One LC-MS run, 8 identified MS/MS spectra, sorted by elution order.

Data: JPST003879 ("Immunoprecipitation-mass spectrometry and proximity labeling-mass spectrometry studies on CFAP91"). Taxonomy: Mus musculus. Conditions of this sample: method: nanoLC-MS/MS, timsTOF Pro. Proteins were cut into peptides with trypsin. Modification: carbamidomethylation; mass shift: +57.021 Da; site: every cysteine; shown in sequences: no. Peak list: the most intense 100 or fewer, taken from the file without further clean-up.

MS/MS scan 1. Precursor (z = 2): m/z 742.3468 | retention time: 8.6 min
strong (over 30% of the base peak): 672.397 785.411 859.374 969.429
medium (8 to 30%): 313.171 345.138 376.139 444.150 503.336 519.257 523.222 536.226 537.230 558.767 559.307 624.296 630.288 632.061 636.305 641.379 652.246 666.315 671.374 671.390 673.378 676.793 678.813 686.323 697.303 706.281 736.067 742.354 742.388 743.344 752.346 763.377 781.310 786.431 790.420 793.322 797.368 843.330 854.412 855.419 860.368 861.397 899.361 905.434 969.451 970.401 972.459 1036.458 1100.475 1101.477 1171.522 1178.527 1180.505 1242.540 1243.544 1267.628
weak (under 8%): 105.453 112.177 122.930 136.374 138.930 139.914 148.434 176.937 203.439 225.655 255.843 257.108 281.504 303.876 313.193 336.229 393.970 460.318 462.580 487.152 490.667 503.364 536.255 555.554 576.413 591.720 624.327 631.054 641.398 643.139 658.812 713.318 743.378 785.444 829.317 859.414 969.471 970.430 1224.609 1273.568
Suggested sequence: LQAAMDTSFQM(+15.99)PK
Assignment confidence: firm
Competing matches: -
Error: -3.8 ppm | Bond coverage: 7 of 12
Fragment matches:
969.429 → y8+
905.434 → y8-CH4SO+
676.793 → y12-H2O++
1100.475 → y9+
519.257 → y4+
1171.522 → y10+
1101.477 → y9+ iso1
1243.544 → y11+ iso1
630.288 → b6+
1242.540 → y11+
854.412 → y7+
666.315 → y5+
713.318 → b7-H2O+

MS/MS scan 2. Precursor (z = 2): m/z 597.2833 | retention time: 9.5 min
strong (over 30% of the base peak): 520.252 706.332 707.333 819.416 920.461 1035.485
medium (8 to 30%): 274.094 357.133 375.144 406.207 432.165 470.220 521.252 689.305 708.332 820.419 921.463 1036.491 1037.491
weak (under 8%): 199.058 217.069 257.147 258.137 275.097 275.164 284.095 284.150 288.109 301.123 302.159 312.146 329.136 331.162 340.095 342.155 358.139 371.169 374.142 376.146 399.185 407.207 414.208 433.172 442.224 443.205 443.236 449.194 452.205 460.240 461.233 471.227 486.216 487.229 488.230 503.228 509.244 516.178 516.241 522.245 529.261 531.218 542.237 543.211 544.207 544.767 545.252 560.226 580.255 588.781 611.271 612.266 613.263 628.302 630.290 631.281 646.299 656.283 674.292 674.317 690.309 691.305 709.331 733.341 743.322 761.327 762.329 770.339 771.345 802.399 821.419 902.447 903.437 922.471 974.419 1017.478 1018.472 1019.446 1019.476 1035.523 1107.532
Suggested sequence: SADTLWNMQK
Assignment confidence: firm
Competing matches: -
Error: -2.2 ppm | Bond coverage: 6 of 9
Fragment matches:
706.332 → y5+
819.416 → y6+
707.333 → y5+ iso1
1035.485 → y8+
520.252 → y4+
920.461 → y7+
1036.491 → y8+ iso1
820.419 → y6+ iso1
921.463 → y7+ iso1
689.305 → y5-NH3+
406.207 → y3+
375.144 → b4+
708.332 → y5+ iso2
470.220 → b5-H2O+
1037.491 → y8+ iso2
357.133 → b4-H2O+
521.252 → y4+ iso1
432.165 → int(WNM)
1018.472 → y8-NH3+
1017.478 → y8-H2O+
503.228 → y4-NH3+
690.309 → y5-NH3+ iso1
407.207 → y3+ iso1
488.230 → b5+
821.419 → y6+ iso2
709.331 → y5+ iso3
545.252 → y9-NH3++
509.244 → y8-H2O++
516.241 → int(DTLW)
674.317 → b6+
922.471 → y7+ iso2
903.437 → y7-NH3+
560.226 → int(WNMQ)
902.447 → y7-H2O+
460.240 → a5+
376.146 → b4+ iso1
358.139 → b4-H2O+ iso1
1019.476 → y8-NH3+ iso1
471.227 → b5-H2O+ iso1
544.767 → y9-H2O++
588.781 → precursor-NH3++
770.339 → b7-H2O+
802.399 → y6-NH3+
433.172 → int(WNM) iso1

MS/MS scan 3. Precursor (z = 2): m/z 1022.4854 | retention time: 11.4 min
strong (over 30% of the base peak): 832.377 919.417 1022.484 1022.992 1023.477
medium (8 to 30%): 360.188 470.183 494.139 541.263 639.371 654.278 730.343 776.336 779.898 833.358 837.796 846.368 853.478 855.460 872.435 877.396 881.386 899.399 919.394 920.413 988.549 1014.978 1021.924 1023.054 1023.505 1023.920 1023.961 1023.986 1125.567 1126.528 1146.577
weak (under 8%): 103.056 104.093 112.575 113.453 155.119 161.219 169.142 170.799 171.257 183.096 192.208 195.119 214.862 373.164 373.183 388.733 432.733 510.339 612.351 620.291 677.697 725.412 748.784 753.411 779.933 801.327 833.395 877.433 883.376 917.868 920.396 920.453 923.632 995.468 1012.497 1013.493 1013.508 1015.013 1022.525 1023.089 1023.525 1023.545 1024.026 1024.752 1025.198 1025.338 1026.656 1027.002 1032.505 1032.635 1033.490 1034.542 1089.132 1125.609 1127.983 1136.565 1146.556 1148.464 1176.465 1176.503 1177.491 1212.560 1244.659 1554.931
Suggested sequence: ESGVDPSQVLLSPDSSEAAR
Assignment confidence: good
Competing matches: -
Error: -9.5 ppm | Bond coverage: 7 of 19
Fragment matches:
832.377 → y8+
919.417 → y9+
1125.567 → b11+
920.413 → y9+ iso1
470.183 → b5-H2O+
881.386 → b9-H2O+
654.278 → b7-H2O+
899.399 → b9+
373.164 → b4+
620.291 → y6+
1244.659 → y12+
1012.497 → b10+
1013.493 → b10+ iso1
995.468 → b10-NH3+
1032.505 → y10+
1013.508 → b10+ iso1
877.433 → y17-NH3++

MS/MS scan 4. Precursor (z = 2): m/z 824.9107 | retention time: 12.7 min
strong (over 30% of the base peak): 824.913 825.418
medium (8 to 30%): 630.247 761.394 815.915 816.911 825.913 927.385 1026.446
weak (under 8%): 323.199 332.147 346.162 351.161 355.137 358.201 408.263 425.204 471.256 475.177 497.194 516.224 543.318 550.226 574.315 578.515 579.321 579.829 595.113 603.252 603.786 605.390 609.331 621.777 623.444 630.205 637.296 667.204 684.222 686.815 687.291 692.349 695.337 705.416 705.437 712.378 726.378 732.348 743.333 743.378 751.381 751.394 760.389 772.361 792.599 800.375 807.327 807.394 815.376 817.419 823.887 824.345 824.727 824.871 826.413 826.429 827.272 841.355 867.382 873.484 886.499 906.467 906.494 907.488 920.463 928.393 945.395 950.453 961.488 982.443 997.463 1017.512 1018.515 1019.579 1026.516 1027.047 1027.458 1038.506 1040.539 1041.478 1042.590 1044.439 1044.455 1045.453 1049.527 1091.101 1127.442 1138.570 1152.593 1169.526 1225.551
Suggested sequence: EFSEHIDSVPTFLK
Assignment confidence: firm
Competing matches: -
Error: -4.6 ppm | Bond coverage: 6 of 13
Fragment matches:
825.418 → precursor++ iso1
824.913 → precursor++
825.913 → precursor++ iso2
815.915 → precursor-H2O++
1026.446 → b9-H2O+
630.247 → b5+
927.385 → b8-H2O+
743.333 → b6+
906.494 → y8+
760.389 → y13++
1045.453 → b9+ iso1
475.177 → b4-H2O+
1027.458 → b9-H2O+ iso1
621.777 → b11++
826.413 → precursor++ iso3
1044.455 → b9+
751.394 → y13-H2O++
945.395 → b8+
1019.579 → y9+
928.393 → b8-H2O+ iso1

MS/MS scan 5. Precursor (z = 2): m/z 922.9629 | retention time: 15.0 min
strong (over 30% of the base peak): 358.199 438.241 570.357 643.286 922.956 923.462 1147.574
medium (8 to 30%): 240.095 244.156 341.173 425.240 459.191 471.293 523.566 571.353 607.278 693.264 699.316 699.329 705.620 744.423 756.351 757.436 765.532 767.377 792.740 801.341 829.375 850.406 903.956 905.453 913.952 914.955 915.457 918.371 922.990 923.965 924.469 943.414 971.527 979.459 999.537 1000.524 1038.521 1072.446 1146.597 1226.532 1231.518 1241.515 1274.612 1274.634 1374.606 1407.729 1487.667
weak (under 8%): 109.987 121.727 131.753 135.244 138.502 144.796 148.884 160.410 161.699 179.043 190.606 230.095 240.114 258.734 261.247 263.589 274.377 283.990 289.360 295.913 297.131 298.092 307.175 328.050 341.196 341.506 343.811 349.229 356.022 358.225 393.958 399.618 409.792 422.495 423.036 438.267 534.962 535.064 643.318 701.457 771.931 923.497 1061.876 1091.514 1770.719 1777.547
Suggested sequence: QALEEQFNEWVLNPK
Assignment confidence: good
Competing matches: -
Error: +0.4 ppm | Bond coverage: 5 of 14
Fragment matches:
923.462 → precursor++ iso1
922.956 → precursor++
570.357 → y5+
999.537 → y8+
471.293 → y4+
1146.597 → y9+
923.965 → precursor++ iso2
913.952 → precursor-H2O++
1374.606 → b11+
699.329 → b6+
924.469 → precursor++ iso3
829.375 → b7-NH3+
1274.634 → y10+
850.406 → y14-NH3++
943.414 → b8-NH3+
1072.446 → b9-NH3+

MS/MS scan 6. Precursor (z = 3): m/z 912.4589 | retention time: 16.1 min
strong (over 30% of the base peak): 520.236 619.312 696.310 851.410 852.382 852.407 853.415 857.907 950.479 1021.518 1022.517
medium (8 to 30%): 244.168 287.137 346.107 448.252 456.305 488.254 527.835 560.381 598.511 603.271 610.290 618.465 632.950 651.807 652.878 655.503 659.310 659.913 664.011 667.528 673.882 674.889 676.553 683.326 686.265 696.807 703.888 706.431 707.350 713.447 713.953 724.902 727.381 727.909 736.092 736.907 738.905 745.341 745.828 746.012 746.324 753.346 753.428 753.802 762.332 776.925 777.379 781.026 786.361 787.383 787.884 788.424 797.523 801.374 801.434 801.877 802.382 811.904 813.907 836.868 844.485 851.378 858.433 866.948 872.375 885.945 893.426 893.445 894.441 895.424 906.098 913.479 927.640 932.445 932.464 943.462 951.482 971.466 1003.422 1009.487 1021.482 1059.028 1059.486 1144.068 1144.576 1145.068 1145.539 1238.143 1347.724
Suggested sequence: DAVYAVSCHPYQPLIAVGSVCGMIK
Assignment confidence: good
Competing matches: -
Error: +9.8 ppm | Bond coverage: 13 of 24
Fragment matches:
851.410 → y8+
1021.518 → y10+
852.407 → y8+ iso1
857.907 → b15++
1022.517 → y10+ iso1
853.415 → y8+ iso2
696.310 → b12++
619.312 → b6+
520.236 → b5+
950.479 → y9+
696.807 → b12++ iso1
971.466 → b18++
1145.068 → y21++ iso2
951.482 → y9+ iso1
777.379 → y7-NH3+
727.909 → y14-H2O++
1059.028 → y19++
1144.068 → y21++
801.374 → b14++
736.907 → y14++
801.877 → b14++ iso1
707.350 → y6+
1144.576 → y21++ iso1
1003.422 → b9+
893.426 → b16++
802.382 → b14++ iso2
866.948 → y16++
858.433 → y16-NH3++
448.252 → y4+
932.464 → y9-H2O+

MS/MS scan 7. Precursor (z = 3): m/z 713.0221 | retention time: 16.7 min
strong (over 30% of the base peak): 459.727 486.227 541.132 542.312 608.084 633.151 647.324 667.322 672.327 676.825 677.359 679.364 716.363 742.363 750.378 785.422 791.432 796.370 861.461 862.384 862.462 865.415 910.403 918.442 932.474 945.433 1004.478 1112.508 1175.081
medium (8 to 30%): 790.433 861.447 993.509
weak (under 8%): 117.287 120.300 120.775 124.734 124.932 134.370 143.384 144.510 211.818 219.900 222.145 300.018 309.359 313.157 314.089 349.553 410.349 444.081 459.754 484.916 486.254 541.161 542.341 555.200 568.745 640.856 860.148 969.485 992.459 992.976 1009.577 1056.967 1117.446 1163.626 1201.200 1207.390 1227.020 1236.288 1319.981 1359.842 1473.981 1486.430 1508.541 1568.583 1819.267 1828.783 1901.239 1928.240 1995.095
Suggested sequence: NKQDVSLCSLMALMYVHK
Assignment confidence: good
Competing matches: -
Error: -4.0 ppm | Bond coverage: 7 of 17
Fragment matches:
945.433 → b8+
486.227 → b4+
676.825 → y11++
785.422 → b7+
672.327 → b6+
796.370 → b14++
918.442 → b16-H2O++
861.461 → y7+
790.433 → y6+

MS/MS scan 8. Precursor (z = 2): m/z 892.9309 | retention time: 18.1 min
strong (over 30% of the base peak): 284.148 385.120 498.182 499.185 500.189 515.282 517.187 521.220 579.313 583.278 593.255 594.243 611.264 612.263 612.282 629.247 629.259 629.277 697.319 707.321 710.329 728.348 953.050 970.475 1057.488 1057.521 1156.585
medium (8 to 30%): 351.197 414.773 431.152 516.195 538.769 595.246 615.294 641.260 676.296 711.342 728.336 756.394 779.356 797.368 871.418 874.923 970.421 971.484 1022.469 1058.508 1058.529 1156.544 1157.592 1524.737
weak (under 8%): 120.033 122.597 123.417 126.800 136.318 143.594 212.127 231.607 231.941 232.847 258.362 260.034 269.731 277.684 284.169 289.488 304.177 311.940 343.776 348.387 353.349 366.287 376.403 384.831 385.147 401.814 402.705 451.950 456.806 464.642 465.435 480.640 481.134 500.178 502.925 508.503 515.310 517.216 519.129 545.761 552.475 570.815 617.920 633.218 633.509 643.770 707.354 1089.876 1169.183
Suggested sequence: (+42.01)-AEGDTLVSVDYEIFGK
Assignment confidence: good
Competing matches: -
Error: -2.4 ppm | Bond coverage: 7 of 15
Fragment matches:
1057.521 → y9+
629.277 → b6+
728.348 → b7+
1156.585 → y10+
970.475 → y8+
521.220 → int(DYEI)
611.264 → b6-H2O+
498.182 → b5-H2O+
710.329 → b7-H2O+
871.418 → y7+
797.368 → b8-H2O+
351.197 → y3+
516.195 → b5+
1157.592 → y10+ iso1
756.394 → y6+
971.484 → y8+ iso1
1058.529 → y9+ iso1
1524.737 → y14-H2O+